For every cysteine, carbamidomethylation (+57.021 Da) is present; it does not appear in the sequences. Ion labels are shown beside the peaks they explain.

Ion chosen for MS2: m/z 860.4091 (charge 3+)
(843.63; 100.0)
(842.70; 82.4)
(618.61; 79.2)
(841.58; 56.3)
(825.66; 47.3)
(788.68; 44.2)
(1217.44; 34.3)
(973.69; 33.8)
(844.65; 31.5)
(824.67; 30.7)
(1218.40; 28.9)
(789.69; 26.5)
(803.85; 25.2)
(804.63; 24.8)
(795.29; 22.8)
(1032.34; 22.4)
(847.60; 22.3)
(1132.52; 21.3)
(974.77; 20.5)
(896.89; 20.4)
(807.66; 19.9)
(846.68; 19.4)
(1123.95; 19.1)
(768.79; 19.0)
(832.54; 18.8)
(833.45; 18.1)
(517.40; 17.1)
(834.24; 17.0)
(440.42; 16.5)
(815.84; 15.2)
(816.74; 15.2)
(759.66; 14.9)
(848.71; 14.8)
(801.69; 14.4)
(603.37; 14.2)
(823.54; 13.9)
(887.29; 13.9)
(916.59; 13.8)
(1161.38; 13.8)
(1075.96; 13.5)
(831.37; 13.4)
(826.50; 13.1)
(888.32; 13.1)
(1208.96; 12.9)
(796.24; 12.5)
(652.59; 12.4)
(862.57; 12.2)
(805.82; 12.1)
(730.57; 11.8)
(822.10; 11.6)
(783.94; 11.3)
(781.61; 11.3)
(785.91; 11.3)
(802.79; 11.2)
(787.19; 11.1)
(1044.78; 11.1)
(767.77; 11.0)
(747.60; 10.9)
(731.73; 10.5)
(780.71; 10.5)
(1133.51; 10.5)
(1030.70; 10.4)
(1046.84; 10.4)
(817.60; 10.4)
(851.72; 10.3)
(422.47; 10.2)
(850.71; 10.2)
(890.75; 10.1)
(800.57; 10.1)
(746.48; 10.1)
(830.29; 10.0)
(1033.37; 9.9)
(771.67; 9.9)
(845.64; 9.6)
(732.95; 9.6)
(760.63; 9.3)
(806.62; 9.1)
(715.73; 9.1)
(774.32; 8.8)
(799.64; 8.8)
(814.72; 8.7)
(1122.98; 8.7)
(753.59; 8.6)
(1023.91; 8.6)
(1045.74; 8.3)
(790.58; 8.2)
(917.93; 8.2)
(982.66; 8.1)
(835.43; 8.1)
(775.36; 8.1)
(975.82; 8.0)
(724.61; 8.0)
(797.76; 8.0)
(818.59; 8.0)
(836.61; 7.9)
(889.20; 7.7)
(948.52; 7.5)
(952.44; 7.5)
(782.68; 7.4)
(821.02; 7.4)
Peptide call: no confident match

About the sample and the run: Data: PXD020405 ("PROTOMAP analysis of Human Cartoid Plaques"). The origin of the sample is Homo sapiens. Sample conditions: material: carotid atherosclerotic plaque tissue; clinical group: carotid atherosclerosis; method: SDS-PAGE in-gel tryptic digest, label-free LC-MS/MS; fraction: gel band 2. The proteins underwent trypsin digestion. Precursor fragmentation: CID. The fragment scans are low resolution (about ±0.5 m/z).